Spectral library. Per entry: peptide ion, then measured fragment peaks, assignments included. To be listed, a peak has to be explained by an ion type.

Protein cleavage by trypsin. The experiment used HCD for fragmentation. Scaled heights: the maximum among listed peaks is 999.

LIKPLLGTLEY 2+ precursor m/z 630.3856
  mass=102.055;height=413 (E immonium)
  mass=136.076;height=866 (Y immonium)
  mass=182.081;height=840 (y1)
  mass=199.181;height=967 (a2)
  mass=227.175;height=329 (b2)
  mass=254.150;height=186 (LGT-H2O internal)
  mass=272.160;height=121 (LGT internal)
  mass=293.114;height=999 (y2-H2O)
  mass=324.229;height=268 (PLL internal)
  mass=339.239;height=112 (IKP internal)
  mass=401.203;height=118 (GTLE internal)
  mass=409.779;height=132 (b8-H2O^2+)
  mass=452.324;height=279 (b4)
  mass=482.298;height=177 (PLLGT internal)
  mass=565.408;height=104 (b5)
  mass=595.383;height=146 (PLLGTL internal)
  mass=678.497;height=152 (b6)
  mass=735.513;height=148 (b7)
  mass=818.552;height=327 (b8-H2O)
  mass=836.561;height=399 (b8)
  mass=905.497;height=102 (y8)
  mass=949.646;height=113 (b9)
  mass=1033.589;height=256 (y9)
Estimated probability: 99%